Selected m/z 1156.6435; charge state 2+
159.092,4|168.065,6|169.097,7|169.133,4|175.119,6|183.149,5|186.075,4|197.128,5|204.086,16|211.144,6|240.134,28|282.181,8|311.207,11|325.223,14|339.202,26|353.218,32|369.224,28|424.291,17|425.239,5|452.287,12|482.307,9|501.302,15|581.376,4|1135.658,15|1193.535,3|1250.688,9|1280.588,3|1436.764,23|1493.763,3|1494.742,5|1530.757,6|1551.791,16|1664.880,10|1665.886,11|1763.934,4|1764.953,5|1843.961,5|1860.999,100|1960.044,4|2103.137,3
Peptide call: LPAAVPVLDWDQNQALVLPPR
Posterior probability: 99%
Molecular formula: C107H170N28O29
Theoretical neutral mass: 2311.2689 Da
Explained intensity: 84%
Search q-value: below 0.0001
Precursor neutral mass: 2311.272 Da
Order not fixed by the main ion series: L1-P2, Q12-L16
Peaks accounted for: y1 175.119, y3 369.224, y4 482.307, y5 581.376, y10 1135.658, y11 1250.688, y12 1436.764, y13 1551.791, y14 1664.880, y15 1763.934, y16 1860.999, b2 211.144, b3 282.181, b4 353.218, b5 452.287, y16-17 1843.961, b14-17 1530.757, a2 183.149, a4 325.223, a5 424.291, internal PA 169.097, internal VP-28 169.133, internal VP 197.128, internal PAA 240.134, internal PAAV 339.202, internal PVLD 425.239, immonium W 159.092, y14 M+1 1665.886

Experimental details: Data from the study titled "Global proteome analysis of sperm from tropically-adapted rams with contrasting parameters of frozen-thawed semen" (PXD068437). Origin (species): Ovis aries. Proteolysis: trypsin. Run on Q Exactive Plus.